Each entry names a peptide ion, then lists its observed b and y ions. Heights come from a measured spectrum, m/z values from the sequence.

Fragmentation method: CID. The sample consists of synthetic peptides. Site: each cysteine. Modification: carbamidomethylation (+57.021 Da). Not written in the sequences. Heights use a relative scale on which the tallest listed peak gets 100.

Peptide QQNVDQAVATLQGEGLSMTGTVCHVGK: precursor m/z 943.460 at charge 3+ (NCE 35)
[303.203 1] (y3)
[440.262 3] (y4)
[470.236 3] (b4)
[479.742 3] (y9++)
[545.263 2] (y10++)
[585.263 2] (b5)
[588.779 3] (y11++)
[600.292 8] (y5)
[645.321 3] (y12++)
[673.831 6] (y13++)
[699.361 6] (y6)
[713.321 4] (b6)
[738.353 4] (y14++)
[766.863 14] (y15++)
[784.358 5] (b7)
[800.408 6] (y7)
[830.893 8] (y16++)
[857.430 21] (y8)
[883.427 13] (b8)
[887.435 23] (y17++)
[954.464 2] (b9)
[958.477 13] (y9)
[973.477 68] (y19++)
[1023.011 42] (y20++)
[1055.512 6] (b10)
[1058.530 38] (y21++)
[1089.518 9] (y10)
[1122.559 29] (y22++)
[1168.596 5] (b11)
[1176.550 12] (y11)
[1180.073 100] (y23++)
[1229.607 15] (y24++)
[1263.589 4] (b24++)
[1286.628 29] (y25++)
[1289.634 5] (y12)
[1296.654 3] (b12)
[1313.123 3] (b25++)
[1341.634 5] (b26++)
[1346.656 6] (y13)
[1350.658 5] (y26++)
[1475.698 2] (y14)
[1532.720 4] (y15)
[1660.778 2] (y16)

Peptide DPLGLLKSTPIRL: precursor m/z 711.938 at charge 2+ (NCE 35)
[383.193 2] (b4)
[496.277 4] (b5)
[498.340 4] (y4)
[549.356 4] (y10++)
[599.388 4] (y5)
[605.898 4] (y11++)
[609.361 6] (b6)
[646.390 2] (b12++)
[654.424 100] (y12++)
[686.420 11] (y6)
[814.515 8] (y7)
[824.488 1] (b8)
[927.599 6] (y8)
[1040.683 1] (y9)
[1097.704 3] (y10)

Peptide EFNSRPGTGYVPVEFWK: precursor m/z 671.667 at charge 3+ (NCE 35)
[277.118 1] (b2)
[394.688 1] (b7++)
[403.216 41] (y6++)
[452.750 6] (y7++)
[480.261 2] (y3)
[555.254 8] (b10++)
[562.792 3] (y9++)
[604.788 34] (b11++)
[609.303 3] (y4)
[634.294 2] (b5)
[690.353 8] (y12++)
[708.372 3] (y5)
[768.404 3] (y13++)
[805.424 100] (y6)
[811.920 4] (y14++)
[868.941 19] (y15++)
[889.416 2] (b8)
[904.493 6] (y7)
[946.438 2] (b9)
[1067.556 1] (y8)
[1109.501 2] (b10)
[1208.569 3] (b11)

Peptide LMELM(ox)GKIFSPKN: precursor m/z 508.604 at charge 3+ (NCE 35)
[179.608 13] (y3++)
[261.156 13] (y2)
[296.658 2] (y5++)
[353.200 4] (y6++)
[358.208 13] (y3)
[410.209 3] (b7++)
[417.248 3] (y7++)
[445.241 22] (y4)
[445.758 11] (y8++)
[466.751 10] (b8++)
[487.258 60] (b4)
[575.818 3] (y10++)
[583.801 10] (b10++)
[592.309 20] (y5)
[632.327 100] (b11++)
[634.294 4] (b5)
[640.339 8] (y11++)
[691.315 8] (b6)
[696.375 52] (b12++)
[705.393 37] (y6)
[819.410 12] (b7)
[890.509 3] (y8)
[932.494 3] (b8)
[1079.563 1] (b9)
[1166.595 4] (b10)

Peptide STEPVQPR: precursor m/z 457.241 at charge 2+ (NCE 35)
[175.119 1] (y1)
[189.087 10] (b2)
[272.172 23] (y2)
[298.679 7] (y5++)
[318.130 20] (b3)
[363.201 27] (y6++)
[400.230 6] (y3)
[413.725 2] (y7++)
[499.299 1] (y4)
[514.251 3] (b5)
[596.352 100] (y5)
[642.309 11] (b6)
[725.394 26] (y6)